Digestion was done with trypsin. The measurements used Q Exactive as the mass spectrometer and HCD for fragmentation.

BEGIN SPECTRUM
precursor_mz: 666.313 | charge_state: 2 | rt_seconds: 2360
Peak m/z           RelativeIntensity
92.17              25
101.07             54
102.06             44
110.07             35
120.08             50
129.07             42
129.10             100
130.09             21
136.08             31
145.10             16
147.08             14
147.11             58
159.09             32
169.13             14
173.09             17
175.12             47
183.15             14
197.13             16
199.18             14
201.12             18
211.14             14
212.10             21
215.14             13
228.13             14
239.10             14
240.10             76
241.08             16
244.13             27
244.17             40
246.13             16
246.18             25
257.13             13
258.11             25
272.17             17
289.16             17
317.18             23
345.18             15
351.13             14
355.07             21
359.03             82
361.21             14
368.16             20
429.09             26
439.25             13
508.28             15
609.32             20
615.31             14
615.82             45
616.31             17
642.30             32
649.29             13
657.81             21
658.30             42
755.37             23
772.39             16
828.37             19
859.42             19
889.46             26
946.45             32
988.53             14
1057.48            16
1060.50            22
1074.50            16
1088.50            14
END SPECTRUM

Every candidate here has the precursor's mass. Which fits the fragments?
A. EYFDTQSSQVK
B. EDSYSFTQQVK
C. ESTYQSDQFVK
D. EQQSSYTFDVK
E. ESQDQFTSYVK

Answer: D
Matched b and y ions stand at 2 for A, 2 for B, 2 for C, 10 for D and 2 for E.

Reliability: high
Fragment ions: 147.11 = y1, 246.18 = y2, 361.21 = y3, 508.28 = y4, 609.32 = y5, 772.39 = y6, 859.42 = y7, 946.45 = y8, 1074.50 = y9, 258.11 = b2, 129.10 = y1-H2O, 130.09 = y1-NH3, 755.37 = y6-NH3, 1057.48 = y9-NH3, 240.10 = b2-H2O, 241.08 = b2-NH3, 368.16 = b3-H2O, 102.06 = a1, 657.81 = parent-NH3++, 101.07 = imm(Q), 120.08 = imm(F), 136.08 = imm(Y)